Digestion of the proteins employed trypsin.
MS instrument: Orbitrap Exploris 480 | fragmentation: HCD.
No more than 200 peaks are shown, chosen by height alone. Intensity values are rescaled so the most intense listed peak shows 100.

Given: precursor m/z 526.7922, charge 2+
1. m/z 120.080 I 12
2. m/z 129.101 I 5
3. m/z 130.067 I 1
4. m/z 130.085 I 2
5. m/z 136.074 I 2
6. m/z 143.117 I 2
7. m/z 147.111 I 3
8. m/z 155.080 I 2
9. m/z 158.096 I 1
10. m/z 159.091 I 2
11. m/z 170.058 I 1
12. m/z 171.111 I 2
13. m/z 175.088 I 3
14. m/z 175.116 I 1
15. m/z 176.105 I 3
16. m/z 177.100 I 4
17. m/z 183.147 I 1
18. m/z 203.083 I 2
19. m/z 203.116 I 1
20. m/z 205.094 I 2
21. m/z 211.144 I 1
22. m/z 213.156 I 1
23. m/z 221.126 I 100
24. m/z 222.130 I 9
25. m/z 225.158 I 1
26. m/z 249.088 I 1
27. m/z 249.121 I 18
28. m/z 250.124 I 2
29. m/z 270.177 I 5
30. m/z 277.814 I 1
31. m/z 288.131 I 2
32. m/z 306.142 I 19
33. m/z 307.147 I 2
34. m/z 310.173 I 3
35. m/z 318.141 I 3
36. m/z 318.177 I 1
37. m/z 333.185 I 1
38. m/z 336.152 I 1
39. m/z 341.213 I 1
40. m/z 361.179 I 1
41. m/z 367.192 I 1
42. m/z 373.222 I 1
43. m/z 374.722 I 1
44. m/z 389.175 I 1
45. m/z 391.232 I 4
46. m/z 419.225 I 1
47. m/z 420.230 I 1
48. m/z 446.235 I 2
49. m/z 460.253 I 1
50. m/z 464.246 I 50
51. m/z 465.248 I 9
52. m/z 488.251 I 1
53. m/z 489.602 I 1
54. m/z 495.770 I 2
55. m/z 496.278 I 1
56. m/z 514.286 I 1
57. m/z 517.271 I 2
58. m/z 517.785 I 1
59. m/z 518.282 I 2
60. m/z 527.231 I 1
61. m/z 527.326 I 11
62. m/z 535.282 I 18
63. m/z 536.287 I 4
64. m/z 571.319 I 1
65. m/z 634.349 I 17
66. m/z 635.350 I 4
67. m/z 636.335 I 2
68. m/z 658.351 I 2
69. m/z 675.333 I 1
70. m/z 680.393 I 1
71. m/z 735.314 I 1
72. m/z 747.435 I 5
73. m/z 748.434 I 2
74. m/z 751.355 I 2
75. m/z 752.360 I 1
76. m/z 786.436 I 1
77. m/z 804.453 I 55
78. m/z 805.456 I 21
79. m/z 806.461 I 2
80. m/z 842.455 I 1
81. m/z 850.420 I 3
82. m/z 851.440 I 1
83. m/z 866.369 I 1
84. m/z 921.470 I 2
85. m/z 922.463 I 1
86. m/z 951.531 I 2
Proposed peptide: TFGLVAPGYK
Reliability: very high
Explained intensity: 86%
Bonds covered: 8 of 9
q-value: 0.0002
Residues the ladder does not order: T1-F2
Peaks accounted for:
120.08  imm(F)
129.10  y1-H2O
130.09  y1-NH3
136.07  imm(Y)
143.12  internal GL-CO
147.11  y1
155.08  internal PG
171.11  internal GL
177.10  internal FG-CO
205.09  internal FG
213.16  internal LV
221.13  a2
222.13  a2 M+1
249.12  b2
250.12  b2 M+1
270.18  internal GLV
288.13  b3-H2O
306.14  b3
307.15  b3 M+1
310.17  y2
318.14  internal PGY
318.18  internal FGL
341.21  internal GLVA
367.19  y3
389.18  internal APGY
391.23  a4
419.23  b4
420.23  b4 M+1
446.24  y4-H2O
464.25  y4
465.25  y4 M+1
517.79  parent-H2O^2
535.28  y5
536.29  y5 M+1
571.32  b6-H2O
634.35  y6
635.35  y6 M+1
747.44  y7
748.43  y7 M+1
804.45  y8
805.46  y8 M+1
806.46  y8 M+2